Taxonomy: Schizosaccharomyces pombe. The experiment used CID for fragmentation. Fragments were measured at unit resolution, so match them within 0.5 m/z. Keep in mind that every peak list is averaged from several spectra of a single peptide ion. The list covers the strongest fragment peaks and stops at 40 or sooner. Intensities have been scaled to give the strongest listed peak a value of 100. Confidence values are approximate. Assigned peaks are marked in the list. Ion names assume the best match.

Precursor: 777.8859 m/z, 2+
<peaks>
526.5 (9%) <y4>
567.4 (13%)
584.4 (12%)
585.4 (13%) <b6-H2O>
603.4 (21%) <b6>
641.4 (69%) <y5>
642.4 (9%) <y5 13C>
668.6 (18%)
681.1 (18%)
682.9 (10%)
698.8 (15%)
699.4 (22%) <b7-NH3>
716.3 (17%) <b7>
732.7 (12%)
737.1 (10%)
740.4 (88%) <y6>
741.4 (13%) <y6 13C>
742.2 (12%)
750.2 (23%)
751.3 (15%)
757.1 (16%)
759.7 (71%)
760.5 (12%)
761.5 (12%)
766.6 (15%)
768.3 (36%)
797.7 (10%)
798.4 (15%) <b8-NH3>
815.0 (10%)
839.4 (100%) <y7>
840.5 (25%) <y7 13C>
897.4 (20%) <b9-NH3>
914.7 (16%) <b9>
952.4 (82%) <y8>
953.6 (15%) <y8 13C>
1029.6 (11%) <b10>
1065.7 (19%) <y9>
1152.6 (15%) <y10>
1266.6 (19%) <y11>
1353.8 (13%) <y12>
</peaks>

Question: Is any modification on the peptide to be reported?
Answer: None.

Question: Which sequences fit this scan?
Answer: NSSNSLIVVDEYSK
P(correct): 0.99

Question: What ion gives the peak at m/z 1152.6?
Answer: The ion y10 accounts for m/z 1152.6: the last 10 residues (SLIVVDEYSK), charge 1+.

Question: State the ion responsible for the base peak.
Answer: Peak at m/z 839.4, assigned y7: the last 7 residues (VVDEYSK), charge 1+.

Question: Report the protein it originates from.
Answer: Uncharacterized protein C664.13 (SPAC664.13, Q9US01), residues 29 to 42.